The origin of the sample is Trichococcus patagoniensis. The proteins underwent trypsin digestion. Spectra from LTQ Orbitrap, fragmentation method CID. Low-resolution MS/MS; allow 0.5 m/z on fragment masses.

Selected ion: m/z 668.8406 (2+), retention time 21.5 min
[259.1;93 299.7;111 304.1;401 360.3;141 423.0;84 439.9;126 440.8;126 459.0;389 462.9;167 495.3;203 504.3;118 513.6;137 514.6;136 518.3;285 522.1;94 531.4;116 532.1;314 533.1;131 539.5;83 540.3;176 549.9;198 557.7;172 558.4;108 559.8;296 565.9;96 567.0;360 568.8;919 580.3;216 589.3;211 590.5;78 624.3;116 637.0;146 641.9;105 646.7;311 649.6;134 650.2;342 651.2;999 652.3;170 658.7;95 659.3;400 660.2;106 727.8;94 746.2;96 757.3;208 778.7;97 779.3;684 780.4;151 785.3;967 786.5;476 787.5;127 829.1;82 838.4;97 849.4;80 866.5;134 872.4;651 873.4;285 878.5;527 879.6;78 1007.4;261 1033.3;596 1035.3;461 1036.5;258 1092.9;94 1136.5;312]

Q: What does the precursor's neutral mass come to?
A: First m/z − 1.00728, then × 2: 1335.667 Da.

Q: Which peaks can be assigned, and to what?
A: y2 +ER = 304.1; y4 +FE = 580.3; y5 +A = 651.2; y6 +K = 779.3; y7 +V = 878.5; y7 2+ = 439.9; y8 +E = 1007.4; y8 2+ = 504.3; y9 +E = 1136.5; y9 2+ = 568.8; b7 = 757.3; b5-H2O = 540.3; y5 iso1 = 652.3; y6 iso1 = 780.4; y7 iso1 = 879.6

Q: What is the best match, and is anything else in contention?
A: TVEEVKAFEER
Match probability: 0.99

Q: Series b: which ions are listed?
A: b7.

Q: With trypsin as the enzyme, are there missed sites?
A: 1 left uncut: after K6.